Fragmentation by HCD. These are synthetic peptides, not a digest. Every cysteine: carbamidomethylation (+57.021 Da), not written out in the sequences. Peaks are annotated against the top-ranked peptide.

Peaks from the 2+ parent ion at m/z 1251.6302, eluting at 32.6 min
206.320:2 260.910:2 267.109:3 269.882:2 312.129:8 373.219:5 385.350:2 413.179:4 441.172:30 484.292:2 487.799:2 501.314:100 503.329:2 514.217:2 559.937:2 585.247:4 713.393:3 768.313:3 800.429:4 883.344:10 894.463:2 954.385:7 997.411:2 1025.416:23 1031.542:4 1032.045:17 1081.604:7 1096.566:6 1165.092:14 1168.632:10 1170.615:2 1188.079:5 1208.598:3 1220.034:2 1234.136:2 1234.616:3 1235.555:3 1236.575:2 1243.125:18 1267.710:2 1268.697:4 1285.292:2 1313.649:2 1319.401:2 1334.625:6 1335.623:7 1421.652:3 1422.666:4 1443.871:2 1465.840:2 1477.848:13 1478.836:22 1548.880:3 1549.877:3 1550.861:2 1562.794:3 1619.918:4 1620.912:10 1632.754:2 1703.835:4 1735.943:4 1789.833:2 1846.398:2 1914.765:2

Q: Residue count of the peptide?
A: 24 residues in total.

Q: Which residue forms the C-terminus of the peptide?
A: That is lysine (K).

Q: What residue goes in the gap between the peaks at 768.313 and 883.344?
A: The gap comes to 115.031. The residue that fits is aspartate (D), residue mass 115.027.

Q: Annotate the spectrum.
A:
* 267.109 = int HE
* 312.129 = b3
* 413.179 = a4
* 441.172 = b4
* 484.292 = y4-NH3
* 501.314 = y4
* 514.217 = int PTEDA
* 585.247 = int PTEDAA
* 713.393 = y6
* 768.313 = b7
* 800.429 = y7
* 883.344 = b8
* 954.385 = b9
* 1025.416 = b10
* 1031.542 = y20(2+)
* 1081.604 = y10
* 1168.632 = y11
* 1235.555 = b12
* 1243.125 = parent-NH3(2+)
* 1267.710 = y12
* 1334.625 = b13
* 1335.623 = b13 13C
* 1421.652 = b14
* 1422.666 = b14 13C
* 1477.848 = y14
* 1548.880 = y15
* 1549.877 = y15 13C
* 1619.918 = y16
* 1789.833 = b18

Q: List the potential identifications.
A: {"SSHEPTEDAAPIVSPLASPDPRTK": "99%"}

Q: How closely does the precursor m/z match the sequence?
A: Using the theoretical m/z of 1251.6272, one obtains an error of +2.4 ppm.

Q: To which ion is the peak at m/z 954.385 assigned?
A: What appears at m/z 954.385 is b9, namely the first 9 residues (SSHEPTEDA), charge 1+.

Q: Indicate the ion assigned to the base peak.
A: At m/z 501.314: y4, corresponding to the last 4 residues (PRTK), charge 1+.